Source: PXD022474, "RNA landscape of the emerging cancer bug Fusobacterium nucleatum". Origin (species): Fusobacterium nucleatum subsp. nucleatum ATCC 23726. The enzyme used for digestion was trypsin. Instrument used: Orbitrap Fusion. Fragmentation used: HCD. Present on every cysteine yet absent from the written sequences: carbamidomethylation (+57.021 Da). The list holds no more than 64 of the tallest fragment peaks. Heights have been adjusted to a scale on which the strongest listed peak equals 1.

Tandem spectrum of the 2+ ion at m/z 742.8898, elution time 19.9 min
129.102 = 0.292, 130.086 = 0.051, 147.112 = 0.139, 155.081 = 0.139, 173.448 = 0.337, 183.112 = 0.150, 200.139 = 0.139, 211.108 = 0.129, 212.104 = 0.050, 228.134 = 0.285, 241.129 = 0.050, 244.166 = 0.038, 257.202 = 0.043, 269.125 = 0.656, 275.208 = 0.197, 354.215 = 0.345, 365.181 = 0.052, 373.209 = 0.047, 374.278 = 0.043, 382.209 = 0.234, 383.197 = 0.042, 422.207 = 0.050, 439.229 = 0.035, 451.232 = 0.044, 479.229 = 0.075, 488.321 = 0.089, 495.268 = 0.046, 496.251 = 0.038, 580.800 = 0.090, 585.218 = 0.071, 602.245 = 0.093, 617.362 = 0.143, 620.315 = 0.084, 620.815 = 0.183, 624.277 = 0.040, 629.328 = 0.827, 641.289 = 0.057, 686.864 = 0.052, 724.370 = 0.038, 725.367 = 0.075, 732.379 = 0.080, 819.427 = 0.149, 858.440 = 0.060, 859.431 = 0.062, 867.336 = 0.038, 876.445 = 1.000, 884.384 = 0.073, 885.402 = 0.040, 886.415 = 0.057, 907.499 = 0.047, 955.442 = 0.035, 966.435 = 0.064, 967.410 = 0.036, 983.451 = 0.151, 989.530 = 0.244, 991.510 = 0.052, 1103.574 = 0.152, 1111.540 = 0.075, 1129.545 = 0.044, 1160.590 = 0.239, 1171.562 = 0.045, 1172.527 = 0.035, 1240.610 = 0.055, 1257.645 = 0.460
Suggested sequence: INPGNIGSDENVKK
Match probability: 99%
Elemental formula: C62H105N19O23 | Monoisotopic mass: 1483.7631 Da | Cleavages seen: 12 of 13 | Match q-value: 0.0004 | Protein match: 4-hydroxy-3-methylbut-2-en-1-yl diphosphate synthase (flavodoxin) (ispG, Q8RG40) | Species: Fusobacterium nucleatum | Measured neutral mass: 1483.765 Da | Residues the ladder does not order: I1-N2
Matched peaks: 129.10 y1-H2O | 130.09 y1-NH3 | 147.11 y1 | 155.08 int(PG) | 200.14 a2 | 211.11 b2-NH3 | 212.10 int(NP) | 228.13 b2 | 269.13 int(NPG) | 275.21 y2 | 354.22 a4 | 365.18 b4-NH3 | 374.28 y3 | 382.21 b4 | 439.23 int(PGNIG) | 479.23 b5-NH3 | 488.32 y4 | 495.27 y9++ | 496.25 b5 | 580.80 y11++ | 617.36 y5 | 620.32 y12-H2O++ | 620.82 y12-NH3++ | 629.33 y12++ | 732.38 y6 | 819.43 y7 | 858.44 y8-H2O | 859.43 y8-NH3 | 876.45 y8 | 989.53 y9 | 1103.57 y10 | 1160.59 y11 | 1240.61 y12-NH3 | 1257.65 y12